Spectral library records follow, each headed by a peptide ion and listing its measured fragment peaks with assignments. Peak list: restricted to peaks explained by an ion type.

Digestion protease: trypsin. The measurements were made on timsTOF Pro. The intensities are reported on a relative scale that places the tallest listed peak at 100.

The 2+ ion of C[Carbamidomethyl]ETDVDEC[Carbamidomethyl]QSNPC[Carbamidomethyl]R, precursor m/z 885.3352
290.08 = 17 [b2]
335.15 = 9 [y2]
391.13 = 25 [b3]
432.20 = 92 [y3]
488.14 = 14 [b4-H2O]
506.15 = 42 [b4]
546.25 = 24 [y4]
577.23 = 33 [a5]
605.21 = 8 [b5]
633.28 = 29 [y5]
720.24 = 14 [b6]
761.33 = 38 [y6]
831.28 = 8 [b7-H2O]
849.29 = 25 [b7]
876.33 = 11 [parent-H2O(2+)]
876.82 = 20 [parent-NH3(2+)]
921.37 = 13 [y7]
1050.40 = 48 [y8]
1165.43 = 80 [y9]
1338.44 = 10 [b11]
1769.64 = 100 [parent]
P(correct): 99%

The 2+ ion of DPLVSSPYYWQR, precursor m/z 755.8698
213.08 = 1 [b2]
298.17 = 1 [a3]
308.16 = 2 [b3-H2O]
310.21 = 1 [int(PLV)]
326.17 = 36 [b3]
397.24 = 5 [a4]
425.24 = 18 [b4]
484.27 = 2 [a5]
489.25 = 6 [y3]
494.26 = 1 [b5-H2O]
512.27 = 7 [b5]
581.29 = 3 [b6-H2O]
599.30 = 3 [b6]
652.32 = 5 [y4]
678.35 = 1 [b7-H2O]
746.86 = 4 [parent-H2O(2+)]
815.39 = 1 [y5]
912.43 = 41 [y6]
981.46 = 4 [y7-H2O]
999.47 = 27 [y7]
1068.48 = 2 [y8-H2O]
1086.50 = 100 [y8]
1185.57 = 26 [y9]
1298.67 = 1 [y10]
1395.71 = 3 [y11]
P(correct): 99%